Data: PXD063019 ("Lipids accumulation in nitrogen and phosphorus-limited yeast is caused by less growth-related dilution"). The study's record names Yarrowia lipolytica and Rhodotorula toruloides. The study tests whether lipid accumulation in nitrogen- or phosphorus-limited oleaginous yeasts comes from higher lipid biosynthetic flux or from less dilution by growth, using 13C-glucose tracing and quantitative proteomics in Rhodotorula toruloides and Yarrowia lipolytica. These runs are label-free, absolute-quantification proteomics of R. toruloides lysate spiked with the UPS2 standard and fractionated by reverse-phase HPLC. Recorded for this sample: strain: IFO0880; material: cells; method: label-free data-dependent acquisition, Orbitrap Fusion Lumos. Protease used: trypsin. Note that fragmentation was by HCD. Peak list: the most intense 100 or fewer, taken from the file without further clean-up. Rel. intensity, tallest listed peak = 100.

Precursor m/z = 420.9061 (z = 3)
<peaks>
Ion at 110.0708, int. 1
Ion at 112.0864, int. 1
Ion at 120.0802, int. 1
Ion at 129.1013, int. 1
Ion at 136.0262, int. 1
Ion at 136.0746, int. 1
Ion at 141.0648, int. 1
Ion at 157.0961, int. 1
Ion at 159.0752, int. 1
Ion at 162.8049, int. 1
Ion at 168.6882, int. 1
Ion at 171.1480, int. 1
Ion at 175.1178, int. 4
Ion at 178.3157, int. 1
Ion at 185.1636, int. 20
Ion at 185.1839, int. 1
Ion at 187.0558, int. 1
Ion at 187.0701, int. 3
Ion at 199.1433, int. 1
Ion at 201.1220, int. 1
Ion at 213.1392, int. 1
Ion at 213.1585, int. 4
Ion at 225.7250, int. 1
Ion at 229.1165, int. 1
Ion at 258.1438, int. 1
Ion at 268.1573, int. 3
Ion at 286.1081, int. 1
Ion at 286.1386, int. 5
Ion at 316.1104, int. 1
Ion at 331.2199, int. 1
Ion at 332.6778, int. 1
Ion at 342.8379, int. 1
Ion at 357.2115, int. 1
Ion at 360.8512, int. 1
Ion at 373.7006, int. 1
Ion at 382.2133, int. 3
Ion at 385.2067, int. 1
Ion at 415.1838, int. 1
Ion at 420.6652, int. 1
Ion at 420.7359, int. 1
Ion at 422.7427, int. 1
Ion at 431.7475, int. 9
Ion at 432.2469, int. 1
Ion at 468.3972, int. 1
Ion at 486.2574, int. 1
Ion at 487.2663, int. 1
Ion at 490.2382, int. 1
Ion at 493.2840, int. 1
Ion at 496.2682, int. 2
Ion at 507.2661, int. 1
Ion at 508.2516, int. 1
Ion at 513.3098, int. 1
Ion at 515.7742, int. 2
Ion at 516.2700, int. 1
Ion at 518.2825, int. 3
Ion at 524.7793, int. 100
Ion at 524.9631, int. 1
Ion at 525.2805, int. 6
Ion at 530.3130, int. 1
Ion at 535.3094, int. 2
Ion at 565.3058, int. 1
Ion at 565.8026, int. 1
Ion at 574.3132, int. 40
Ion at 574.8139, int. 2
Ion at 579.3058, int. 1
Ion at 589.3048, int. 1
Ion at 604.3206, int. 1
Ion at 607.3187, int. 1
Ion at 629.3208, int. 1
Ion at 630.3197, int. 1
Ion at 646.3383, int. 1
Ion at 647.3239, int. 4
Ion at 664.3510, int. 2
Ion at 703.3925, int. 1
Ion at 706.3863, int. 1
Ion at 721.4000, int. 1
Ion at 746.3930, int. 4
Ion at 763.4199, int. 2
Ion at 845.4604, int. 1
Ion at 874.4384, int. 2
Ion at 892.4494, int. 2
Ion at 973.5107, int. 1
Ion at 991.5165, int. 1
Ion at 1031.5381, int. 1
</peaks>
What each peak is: y1 +R = 175.1178, y2 +R = 331.2199, y4 +GF = 535.3094, y4(2+) = 268.1573, y5 +E = 664.3510, y5(2+) = 332.6778, y6 +V = 763.4199, y6(2+) = 382.2133, y7(2+) +V = 431.7475, y8(2+) +E = 496.2682, y9(2+) +G = 524.7793, y10(2+) +V = 574.3132, b2 +IV = 213.1585, y4-NH3 = 518.2825, y5-H2O = 646.3383, y5-NH3 = 647.3239, y6-NH3 = 746.3930, y6-NH3(2+) = 373.7006, y7-NH3 = 845.4604, y7-H2O(2+) = 422.7427, y8-H2O = 973.5107, y8-H2O(2+) = 487.2663, y9-H2O(2+) = 515.7742, y10-H2O(2+) = 565.3058, a2 = 185.1636, VG-CO internal = 129.1013, VG internal = 157.0961, GE-CO internal = 159.0752, VV-CO internal = 171.1480, GE internal = 187.0701, VV internal = 199.1433, EV-CO internal = 201.1220, EV internal = 229.1165, VGE internal = 286.1386, VGEV internal = 385.2067, EGFR internal = 490.2382, Imm-R-NH3 = 112.0864, Imm-F = 120.0802, y7(2+) M+1 = 432.2469, y9(2+) M+1 = 525.2805, y10-H2O(2+) M+1 = 565.8026, y10(2+) M+1 = 574.8139
Candidates:
- IVGEVVEGFRR, probability 0.99
Mods: none
Formula: C56H93N17O16
Mass error: -1.7 ppm
Residues whose order the peaks leave open: G8-F9